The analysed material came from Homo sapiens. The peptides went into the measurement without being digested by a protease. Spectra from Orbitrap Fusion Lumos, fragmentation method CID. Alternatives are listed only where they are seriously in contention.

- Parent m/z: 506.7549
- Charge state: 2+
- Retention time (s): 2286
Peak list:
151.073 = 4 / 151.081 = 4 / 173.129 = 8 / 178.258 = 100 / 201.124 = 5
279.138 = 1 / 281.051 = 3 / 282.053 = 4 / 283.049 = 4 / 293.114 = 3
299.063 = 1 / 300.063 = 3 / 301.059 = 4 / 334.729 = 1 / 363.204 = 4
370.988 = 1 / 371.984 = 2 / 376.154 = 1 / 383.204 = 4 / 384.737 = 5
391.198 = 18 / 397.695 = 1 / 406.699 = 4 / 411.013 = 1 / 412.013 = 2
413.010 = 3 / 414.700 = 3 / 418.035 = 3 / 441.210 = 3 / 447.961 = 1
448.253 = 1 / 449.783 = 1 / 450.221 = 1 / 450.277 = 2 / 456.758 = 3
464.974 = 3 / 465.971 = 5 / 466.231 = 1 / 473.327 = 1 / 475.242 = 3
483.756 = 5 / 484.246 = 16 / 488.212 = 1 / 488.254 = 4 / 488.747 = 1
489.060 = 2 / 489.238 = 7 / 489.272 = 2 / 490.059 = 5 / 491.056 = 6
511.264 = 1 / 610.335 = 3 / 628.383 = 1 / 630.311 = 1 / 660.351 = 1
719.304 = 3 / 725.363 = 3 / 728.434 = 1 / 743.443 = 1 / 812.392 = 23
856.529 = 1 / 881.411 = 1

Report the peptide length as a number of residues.
It contains 9 residues.

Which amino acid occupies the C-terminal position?
Leucine or isoleucine, written L/I.

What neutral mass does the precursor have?
1011.495 Da; that is (m/z − 1.00728) times 2.

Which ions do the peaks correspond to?
383.204: y3+ +HNI
511.264: y4+ +Q
610.335: y5+ +V
725.363: y6+ +D
812.392: y7+ +S
406.699: y7++
201.124: b2+ +SL
630.311: b6+
881.411: b8+ +HN
441.210: b8++
397.695: y7-H2O++
484.246: b5-H2O+
173.129: a2+

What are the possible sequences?
SLSDVQHNI
Est. probability: 0.99

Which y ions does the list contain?
y3, y4, y5, y6 and y7.